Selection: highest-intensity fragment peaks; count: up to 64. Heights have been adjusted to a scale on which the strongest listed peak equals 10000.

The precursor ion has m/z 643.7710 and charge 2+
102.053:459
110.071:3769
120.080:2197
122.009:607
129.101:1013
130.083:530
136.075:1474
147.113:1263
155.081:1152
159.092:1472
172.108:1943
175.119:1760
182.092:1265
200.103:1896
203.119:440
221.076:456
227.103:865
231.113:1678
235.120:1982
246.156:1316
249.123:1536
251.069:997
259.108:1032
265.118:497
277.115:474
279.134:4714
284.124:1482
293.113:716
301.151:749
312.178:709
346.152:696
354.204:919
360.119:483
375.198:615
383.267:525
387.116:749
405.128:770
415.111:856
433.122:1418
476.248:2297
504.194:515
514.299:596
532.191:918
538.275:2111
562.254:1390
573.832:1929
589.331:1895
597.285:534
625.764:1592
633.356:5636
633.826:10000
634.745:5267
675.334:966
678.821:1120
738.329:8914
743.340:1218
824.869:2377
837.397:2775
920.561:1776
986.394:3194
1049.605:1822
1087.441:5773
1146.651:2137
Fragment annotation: 175.119 y1, 246.156 y2, 375.198 y3, 476.248 y4, 589.331 y5, 738.329 y6, 837.397 y7, 986.394 y8, 1087.441 y9, 200.103 b2, 301.151 b3, 182.092 b2-H2O, 284.124 b3-NH3, 433.122 b4-NH3, 532.191 b5-NH3, 172.108 a2
Candidate: QATC(+45.99)VC(+45.99)ITEAR 99%
Elemental formula: C49H87N15O17S4; Precursor error: -1.0 ppm; Intensity explained: 33%; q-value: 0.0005; Order not fixed by the main ion series: Q1-A2

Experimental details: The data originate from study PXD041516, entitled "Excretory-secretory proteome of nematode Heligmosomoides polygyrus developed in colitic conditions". Sample organism: Heligmosomoides polygyrus bakeri. Sample conditions: material: excretory-secretory products; time: L4 stage (6 days post infection). The proteins were cleaved with trypsin. Mass spectrometer: LTQ Orbitrap Elite.